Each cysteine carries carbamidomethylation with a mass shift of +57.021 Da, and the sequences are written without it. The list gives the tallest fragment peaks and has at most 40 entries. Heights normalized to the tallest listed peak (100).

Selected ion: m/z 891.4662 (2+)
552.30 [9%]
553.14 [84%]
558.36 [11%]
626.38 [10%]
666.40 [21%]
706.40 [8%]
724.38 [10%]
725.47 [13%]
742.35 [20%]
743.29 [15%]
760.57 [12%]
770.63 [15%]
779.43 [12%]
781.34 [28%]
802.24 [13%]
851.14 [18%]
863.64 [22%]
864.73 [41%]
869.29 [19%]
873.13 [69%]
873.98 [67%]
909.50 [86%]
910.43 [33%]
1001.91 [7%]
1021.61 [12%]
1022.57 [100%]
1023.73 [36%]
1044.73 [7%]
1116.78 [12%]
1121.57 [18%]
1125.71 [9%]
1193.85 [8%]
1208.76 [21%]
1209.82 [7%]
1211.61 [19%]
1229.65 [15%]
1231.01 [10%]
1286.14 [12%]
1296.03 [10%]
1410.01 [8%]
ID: LASTNSSVLGADLPSSMK(+4)
Conf.: very high
Modifications: a SILAC label on K18
Error: -0.0 ppm
Backbone bonds with an ion: 8 of 17
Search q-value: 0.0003
Protein: Treacle protein (TCOF1, Q13428)
Location: 105-122
Measured neutral mass: 1780.918 Da
Residues the ladder does not order: L1-T4, N5-S6, G10-A11, P14-K18
Matched peaks: 553.14 y5 | 666.40 y6 +L | 781.34 y7 +D | 909.50 y9 +GA | 1022.57 y10 +L | 1121.57 y11 +V | 1208.76 y12 +S | 1410.01 y14 +NS | 760.57 b8 | 1116.78 b12 | 1229.65 b13 +L | 742.35 b8-H2O | 1211.61 b13-H2O | 910.43 y9 isotope | 1023.73 y10 isotope | 1209.82 y12 isotope

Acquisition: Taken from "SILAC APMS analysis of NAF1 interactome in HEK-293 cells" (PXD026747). The material is from Homo sapiens. Recorded for this sample: strain: Flp-In T-REx 293; material: cells; time: 3 h induction. Proteolytic enzyme: trypsin. Data acquired on LTQ Orbitrap Elite. Fragment masses are of low resolution, good to about 0.5 m/z.